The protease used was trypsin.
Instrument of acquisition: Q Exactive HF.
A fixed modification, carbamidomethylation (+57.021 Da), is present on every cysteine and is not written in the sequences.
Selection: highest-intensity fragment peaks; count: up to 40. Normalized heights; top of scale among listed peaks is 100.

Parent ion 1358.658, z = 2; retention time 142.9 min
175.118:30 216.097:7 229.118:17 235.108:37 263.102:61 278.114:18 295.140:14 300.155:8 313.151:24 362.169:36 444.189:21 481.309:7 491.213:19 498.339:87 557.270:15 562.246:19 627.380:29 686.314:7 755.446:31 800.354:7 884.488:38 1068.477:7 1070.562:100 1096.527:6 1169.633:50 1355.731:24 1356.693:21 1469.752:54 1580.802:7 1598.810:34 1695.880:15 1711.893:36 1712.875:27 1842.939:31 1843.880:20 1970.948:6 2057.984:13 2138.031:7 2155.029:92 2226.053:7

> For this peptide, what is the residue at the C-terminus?
R, arginine.

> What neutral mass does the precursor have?
2715.301 Da, where the mass equals 2 times (m/z − 1.00728).

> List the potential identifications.
DFVEAPSQMLENWVWEQEPLLR
Conf.: very strong
Other contenders: none

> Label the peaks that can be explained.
[(175.12, "y1+"), (216.10, "int(SQ)"), (229.12, "int(VE)"), (235.11, "a2+"), (263.10, "b2+"), (295.14, "int(PSQ-H2O)"), (300.16, "int(VEA)"), (313.15, "int(PSQ)"), (362.17, "b3+"), (444.19, "int(WEQ)"), (481.31, "y4-NH3+"), (491.21, "b4+"), (498.34, "y4+"), (562.25, "b5+"), (627.38, "y5+"), (686.31, "int(PSQMLE)"), (755.45, "y6+"), (884.49, "y7+"), (1070.56, "y8+"), (1169.63, "y9+"), (1355.73, "y10+"), (1469.75, "y11+"), (1580.80, "y12-H2O+"), (1598.81, "y12+"), (1711.89, "y13+"), (1842.94, "y14+"), (1970.95, "y15+"), (2057.98, "y16+"), (2138.03, "y17-NH3+"), (2155.03, "y17+")]

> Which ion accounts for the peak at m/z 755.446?
At m/z 755.446: y6+, corresponding to the last 6 residues (QEPLLR), charge 1+.